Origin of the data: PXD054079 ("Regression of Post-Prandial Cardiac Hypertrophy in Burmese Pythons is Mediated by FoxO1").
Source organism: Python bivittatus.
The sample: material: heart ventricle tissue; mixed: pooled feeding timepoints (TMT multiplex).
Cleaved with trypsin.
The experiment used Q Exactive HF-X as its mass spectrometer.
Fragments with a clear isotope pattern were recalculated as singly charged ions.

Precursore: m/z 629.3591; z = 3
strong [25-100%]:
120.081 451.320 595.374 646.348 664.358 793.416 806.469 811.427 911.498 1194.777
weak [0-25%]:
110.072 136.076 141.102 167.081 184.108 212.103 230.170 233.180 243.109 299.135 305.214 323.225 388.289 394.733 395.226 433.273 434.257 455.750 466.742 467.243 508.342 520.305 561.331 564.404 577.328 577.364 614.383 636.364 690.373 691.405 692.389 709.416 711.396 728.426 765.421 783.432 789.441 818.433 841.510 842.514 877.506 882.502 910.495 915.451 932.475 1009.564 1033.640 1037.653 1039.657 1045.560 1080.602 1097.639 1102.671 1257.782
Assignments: 451.320 = y1 +K(+304.21), 508.342 = y2 +G, 595.374 = y3 +S, 709.416 = y4 +N, 806.469 = y5 +P, 877.506 = y6 +A, 433.273 = b2 +(+304.21)-GA, 520.305 = b3 +S, 577.328 = b4 +G, 664.358 = b5 +S, 811.427 = b6 +F, 910.495 = b7 +V, 1009.564 = b8 +V, 1080.602 = b9 +A, 577.364 = y3-H2O, 691.405 = y4-H2O, 692.389 = y4-NH3, 789.441 = y5-NH3, 394.733 = y5-H2O++, 395.226 = y5-NH3++, 646.348 = b5-H2O, 793.416 = b6-H2O, 636.364 = a5, 783.432 = a6, 882.502 = a7, 184.108 = internal PN-CO, 212.103 = internal PN, 299.135 = internal PNS, 120.081 = imm F, 305.214 = intact tag
Rank 1: (+304.21)-GASGSFVVAPNSGK(+304.21)
Certainty: near certain, 99%
Mods: a TMTpro tag on the N-terminus and a TMTpro tag on K14
Calculated mass: 1885.0555 Da
Precursor error: +0.0 ppm
Matched intensity: 70%
Cleavages seen: 12 of 13
Protein match: Heterochromatin protein 1-binding protein 3 (HP1BP3, A0A9F5N4C3)
Protein positions: 220-233
Protein's organism: Python bivittatus
Precursor neutral mass: 1885.055 Da
Order not shown by the fragments: G1-A2